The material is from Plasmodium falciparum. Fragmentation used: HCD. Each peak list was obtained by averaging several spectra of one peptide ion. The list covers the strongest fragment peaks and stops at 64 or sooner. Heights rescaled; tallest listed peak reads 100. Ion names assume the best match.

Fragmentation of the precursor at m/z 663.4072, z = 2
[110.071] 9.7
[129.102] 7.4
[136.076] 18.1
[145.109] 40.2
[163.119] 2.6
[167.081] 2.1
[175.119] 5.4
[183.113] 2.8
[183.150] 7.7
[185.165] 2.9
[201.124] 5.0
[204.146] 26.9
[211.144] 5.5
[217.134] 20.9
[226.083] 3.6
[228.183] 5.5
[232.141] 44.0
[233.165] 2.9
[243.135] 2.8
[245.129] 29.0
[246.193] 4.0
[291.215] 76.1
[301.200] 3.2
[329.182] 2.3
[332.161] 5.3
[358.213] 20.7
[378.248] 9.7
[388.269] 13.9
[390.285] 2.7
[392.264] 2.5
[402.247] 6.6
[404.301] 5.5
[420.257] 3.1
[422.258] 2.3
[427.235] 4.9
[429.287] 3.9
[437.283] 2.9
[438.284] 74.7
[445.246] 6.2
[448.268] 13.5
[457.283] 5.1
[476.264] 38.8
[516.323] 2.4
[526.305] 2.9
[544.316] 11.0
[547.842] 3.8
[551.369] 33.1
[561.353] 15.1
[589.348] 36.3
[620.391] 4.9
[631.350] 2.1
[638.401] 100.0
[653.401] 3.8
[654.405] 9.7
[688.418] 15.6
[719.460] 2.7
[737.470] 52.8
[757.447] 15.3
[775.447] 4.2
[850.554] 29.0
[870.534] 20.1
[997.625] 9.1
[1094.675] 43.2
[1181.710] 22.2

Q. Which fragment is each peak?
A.
291.22: y1
438.28: y2
551.37: y3
638.40: y4
737.47: y5
850.55: y6
997.63: y7
1094.68: y8
547.84: y8++
232.14: b1
476.26: b3
589.35: b4
688.42: b5
775.45: b6
620.39: y4-H2O
719.46: y5-H2O
204.15: a1
301.20: a2
448.27: a3
561.35: a4
654.41: precursor-H2O++
183.11: int(SL-H2O)
201.12: int(SL)
217.13: int(PF-CO)
245.13: int(PF)
358.21: int(PFL)
457.28: int(PFLV)
544.32: int(PFLVS)
145.11: whole tag

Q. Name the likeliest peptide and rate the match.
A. [iTRAQ4plex]-SPFLVSLFK[iTRAQ4plex] [high, 99%]

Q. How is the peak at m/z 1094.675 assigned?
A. At m/z 1094.675 the ion is y8, which denotes the last 8 residues (PFLVSLFK), charge 1+.

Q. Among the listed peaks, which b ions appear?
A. b1, b3, b4, b5 and b6.

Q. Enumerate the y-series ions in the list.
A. y1, y2, y3, y4, y5, y6, y7 and y8.